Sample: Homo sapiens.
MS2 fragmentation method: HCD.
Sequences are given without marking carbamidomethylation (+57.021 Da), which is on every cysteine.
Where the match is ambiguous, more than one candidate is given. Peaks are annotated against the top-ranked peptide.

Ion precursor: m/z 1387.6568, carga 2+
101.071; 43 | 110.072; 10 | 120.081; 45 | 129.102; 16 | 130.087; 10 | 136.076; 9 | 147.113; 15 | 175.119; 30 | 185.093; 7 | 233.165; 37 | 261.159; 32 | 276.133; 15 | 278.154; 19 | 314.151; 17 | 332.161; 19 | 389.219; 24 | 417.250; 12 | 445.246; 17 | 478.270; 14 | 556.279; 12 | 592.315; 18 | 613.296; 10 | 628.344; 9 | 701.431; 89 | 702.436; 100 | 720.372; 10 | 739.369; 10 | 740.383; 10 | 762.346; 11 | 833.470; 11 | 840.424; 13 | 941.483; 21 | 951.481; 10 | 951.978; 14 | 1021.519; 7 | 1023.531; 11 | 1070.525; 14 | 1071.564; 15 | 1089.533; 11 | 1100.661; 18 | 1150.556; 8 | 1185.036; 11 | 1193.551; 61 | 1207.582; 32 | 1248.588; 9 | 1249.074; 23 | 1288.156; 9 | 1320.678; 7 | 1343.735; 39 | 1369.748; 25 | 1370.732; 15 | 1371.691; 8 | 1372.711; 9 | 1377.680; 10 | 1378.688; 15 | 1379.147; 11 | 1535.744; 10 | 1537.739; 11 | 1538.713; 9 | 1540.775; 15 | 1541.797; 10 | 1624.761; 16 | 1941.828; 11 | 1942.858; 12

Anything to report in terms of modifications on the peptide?
No, none.

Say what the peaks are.
147.113 [y1+], 278.154 [y2+], 478.270 [y4+], 592.315 [y5+], 739.369 [y6+], 840.424 [y7+], 941.483 [y8+], 1070.525 [y9+], 1207.582 [y10+], 1320.678 [y11+], 1377.680 [y12+], 1537.739 [y13+], 1624.761 [y14+], 1941.828 [y17+], 1193.551 [y21++], 261.159 [b2+], 389.219 [b3+], 720.372 [b6+], 833.470 [b7+], 1021.519 [b9+], 1150.556 [b10+], 1249.074 [b22++], 129.102 [y1-H2O+], 130.087 [y1-NH3+], 1185.036 [y21-NH3++], 1248.588 [y22-H2O++], 556.279 [b5-NH3+], 233.165 [a2+], 1379.147 [precursor-NH3++], 185.093 [int. PS], 276.133 [int. FQ], 314.151 [int. PSF-H2O], 332.161 [int. PSF], 445.246 [int. PSFL], 101.071 [immonium Q], 110.072 [immonium H], 120.081 [immonium F], 1378.688 [y12+ 13C]

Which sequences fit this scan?
LFQPSFLGMESCGIHETTFNSIMK, probability 99%

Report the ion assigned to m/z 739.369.
m/z 739.369, ion y6+, the last 6 residues (FNSIMK), charge 1+.

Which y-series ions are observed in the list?
y1, y2, y4, y5, y6, y7, y8, y9, y10, y11, y12, y13, y14, y17 and y21.